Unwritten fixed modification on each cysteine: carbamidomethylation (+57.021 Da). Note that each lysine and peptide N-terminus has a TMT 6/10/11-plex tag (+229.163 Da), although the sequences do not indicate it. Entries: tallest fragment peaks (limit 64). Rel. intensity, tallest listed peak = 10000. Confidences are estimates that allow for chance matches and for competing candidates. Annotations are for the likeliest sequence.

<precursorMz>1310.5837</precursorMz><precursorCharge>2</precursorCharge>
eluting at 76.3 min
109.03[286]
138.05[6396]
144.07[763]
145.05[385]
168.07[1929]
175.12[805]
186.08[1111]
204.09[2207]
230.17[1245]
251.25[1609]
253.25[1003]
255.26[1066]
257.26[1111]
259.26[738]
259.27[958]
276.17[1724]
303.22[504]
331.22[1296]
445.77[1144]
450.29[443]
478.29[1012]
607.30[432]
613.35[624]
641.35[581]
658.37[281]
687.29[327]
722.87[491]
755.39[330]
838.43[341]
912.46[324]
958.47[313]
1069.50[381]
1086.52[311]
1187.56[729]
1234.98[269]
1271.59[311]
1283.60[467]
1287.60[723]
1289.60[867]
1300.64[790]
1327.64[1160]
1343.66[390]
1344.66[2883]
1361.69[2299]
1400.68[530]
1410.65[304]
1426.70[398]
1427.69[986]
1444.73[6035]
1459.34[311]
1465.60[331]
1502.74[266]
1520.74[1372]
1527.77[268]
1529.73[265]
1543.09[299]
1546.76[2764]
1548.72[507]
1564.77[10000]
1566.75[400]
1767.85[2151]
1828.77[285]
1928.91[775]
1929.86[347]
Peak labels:
138.05 HexNAc fragment
144.07 HexNAc fragment
168.07 HexNAc-2H2O
175.12 y1
186.08 HexNAc-H2O
204.09 HexNAc
230.17 cleaved tag
276.17 y2
303.22 a1
331.22 b1
450.29 a2
478.29 b2
607.30 y5
613.35 a3
641.35 b3
755.39 b4
838.43 b5-H2O
1069.50 b7-NH3
1086.52 b7
1187.56 b8
1361.69 Y0
1564.77 Y1
1767.85 Y2
What it could be: {"TFYN(HexNAc3Hex4)TTETR picked at isotope +1": "probable, 90%"}
Mods: an N-glycan of composition HexNAc3Hex4 on N4
Elemental formula: C105[13C]4H172N17[15N]O55
Theoretical neutral mass: 2618.1320 Da
Matched intensity: 52%
Cleavages seen: 6 of 8
Protein match: Obscurin-RhoGEF (MGAL_10B050380, A0A8B6D3Z8)
Organism: Mytilus galloprovincialis
Residues whose order the peaks leave open: T5-E7

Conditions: Material from Mytilus galloprovincialis was analysed. Sample conditions: material: oocytes; multiplexed conditions: seawater control, DMSO 1.5 M, ethylene glycol 1.5 M, each cryoprotectant with flash freezing or monitored slow freezing; fraction: 3. The protein sample was treated with trypsin for digestion. Which instrument? LTQ Orbitrap Elite.